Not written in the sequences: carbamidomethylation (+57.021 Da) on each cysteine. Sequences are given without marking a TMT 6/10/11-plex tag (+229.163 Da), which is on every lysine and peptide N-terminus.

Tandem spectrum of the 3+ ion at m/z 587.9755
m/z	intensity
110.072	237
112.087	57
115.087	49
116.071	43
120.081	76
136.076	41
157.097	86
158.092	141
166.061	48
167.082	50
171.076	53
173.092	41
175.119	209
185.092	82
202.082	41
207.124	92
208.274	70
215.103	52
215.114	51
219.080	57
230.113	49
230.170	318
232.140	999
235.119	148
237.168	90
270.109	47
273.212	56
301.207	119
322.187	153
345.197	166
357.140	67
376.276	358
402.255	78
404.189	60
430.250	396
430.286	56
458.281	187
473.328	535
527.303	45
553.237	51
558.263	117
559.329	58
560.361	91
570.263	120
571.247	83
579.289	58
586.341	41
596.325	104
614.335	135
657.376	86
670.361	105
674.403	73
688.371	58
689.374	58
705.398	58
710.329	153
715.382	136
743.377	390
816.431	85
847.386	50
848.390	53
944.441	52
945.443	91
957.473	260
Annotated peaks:
mz,ion
376.276,y1
473.328,y2
237.168,y2++
560.361,y3
674.403,y4
301.207,b1
430.250,b2
527.303,b3
614.335,b4
743.377,b5
957.473,b7
657.376,y4-NH3
596.325,b4-H2O
273.212,a1
402.255,a2
586.341,a4
715.382,a5
230.170,tag ion
Peptide call: AEPSEVDMNSPK, confident
Elemental formula: C69[13C]8H126N16[15N]2O26S; Theoretical neutral mass: 1760.9020 Da; Explained intensity: 41%; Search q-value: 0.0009; Protein: Nucleolar RNA helicase 2 (DDX21, Q9NR30); Protein positions: 62-73; Species: Homo sapiens; Neutral mass: 1760.905 Da

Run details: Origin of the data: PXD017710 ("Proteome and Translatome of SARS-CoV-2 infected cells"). Sample species: Homo sapiens. Experimental condition: run type: fraction series; material: cells; fraction: 2. The proteins had been digested by trypsin. Fragment spectra were generated by HCD and measured on Q Exactive HF.